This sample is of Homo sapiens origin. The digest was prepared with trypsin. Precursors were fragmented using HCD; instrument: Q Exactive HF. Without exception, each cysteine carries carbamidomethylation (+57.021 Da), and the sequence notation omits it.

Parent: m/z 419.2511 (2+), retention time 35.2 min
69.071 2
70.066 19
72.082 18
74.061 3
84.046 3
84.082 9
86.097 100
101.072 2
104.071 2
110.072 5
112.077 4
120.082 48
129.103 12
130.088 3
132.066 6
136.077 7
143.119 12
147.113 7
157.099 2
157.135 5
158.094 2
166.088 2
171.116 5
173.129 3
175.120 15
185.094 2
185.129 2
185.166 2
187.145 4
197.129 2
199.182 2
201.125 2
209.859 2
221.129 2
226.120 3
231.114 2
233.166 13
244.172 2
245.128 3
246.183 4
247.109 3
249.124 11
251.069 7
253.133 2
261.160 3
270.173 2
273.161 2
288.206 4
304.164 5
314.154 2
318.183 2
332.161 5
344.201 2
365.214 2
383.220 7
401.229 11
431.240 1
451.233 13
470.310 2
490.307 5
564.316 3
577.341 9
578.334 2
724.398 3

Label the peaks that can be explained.
147.113: y1, 246.183: y2, 490.307: y4, 577.341: y5, 724.398: y6, 261.160: b2, 129.103: y1-H2O, 130.088: y1-NH3, 233.166: a2, 157.099: SP-CO internal, 185.094: SP internal, 245.128: PF internal, 314.154: FSP-H2O internal, 332.161: FSP internal, 344.201: PFV internal, 70.066: imm. P, 72.082: imm. V, 84.082: imm. K-NH3, 86.097: imm. L/I, 120.082: imm. F

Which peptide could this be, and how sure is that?
LFSPFVK, probability 0.95

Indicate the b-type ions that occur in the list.
b2.

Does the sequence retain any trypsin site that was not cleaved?
No, none.

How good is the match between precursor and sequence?
The mass error is +9.6 ppm, as the calculated m/z is 419.2471.